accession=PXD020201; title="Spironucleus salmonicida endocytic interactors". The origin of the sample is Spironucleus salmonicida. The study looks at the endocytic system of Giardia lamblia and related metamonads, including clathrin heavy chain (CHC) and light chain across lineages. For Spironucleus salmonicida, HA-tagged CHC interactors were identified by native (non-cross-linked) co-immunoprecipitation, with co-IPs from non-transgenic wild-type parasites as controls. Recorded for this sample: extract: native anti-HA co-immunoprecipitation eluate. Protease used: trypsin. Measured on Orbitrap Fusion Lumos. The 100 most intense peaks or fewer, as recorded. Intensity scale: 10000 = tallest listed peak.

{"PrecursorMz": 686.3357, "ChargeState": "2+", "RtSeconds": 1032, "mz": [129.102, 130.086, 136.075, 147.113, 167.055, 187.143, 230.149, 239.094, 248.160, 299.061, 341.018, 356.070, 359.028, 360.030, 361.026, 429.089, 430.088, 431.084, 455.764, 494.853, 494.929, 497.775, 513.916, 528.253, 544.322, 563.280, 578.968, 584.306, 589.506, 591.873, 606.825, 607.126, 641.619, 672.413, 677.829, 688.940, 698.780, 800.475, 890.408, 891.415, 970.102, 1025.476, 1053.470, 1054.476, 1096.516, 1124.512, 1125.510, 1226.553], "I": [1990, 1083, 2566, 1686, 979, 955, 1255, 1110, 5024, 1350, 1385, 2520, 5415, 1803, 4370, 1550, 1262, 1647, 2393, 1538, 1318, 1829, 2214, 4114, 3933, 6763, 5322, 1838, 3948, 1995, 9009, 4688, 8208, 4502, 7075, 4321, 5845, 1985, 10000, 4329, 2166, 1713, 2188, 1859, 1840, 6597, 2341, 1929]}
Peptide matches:
1) RENGAFSQYATK, 0.90
Formula: C59H90N18O20
Calculated mass: 1370.6579 Da
Bonds covered: 5 of 11
From protein: Ribosomal protein L3 (SS50377_14282, V6LM36)
Residues: 125-136
Organism: Spironucleus salmonicida
Order taken from the database: R1-A5, F6-Q8
Identified fragments: 129.102 = y1-H2O+; 130.086 = y1-NH3+; 136.075 = imm(Y); 147.113 = y1+; 230.149 = y2-H2O+; 248.160 = y2+; 528.253 = b5+; 677.829 = precursor-NH3++; 890.408 = b8+; 891.415 = b8+ iso1; 1025.476 = a9+; 1053.470 = b9+; 1054.476 = b9+ iso1; 1096.516 = a10+; 1124.512 = b10+; 1125.510 = b10+ iso1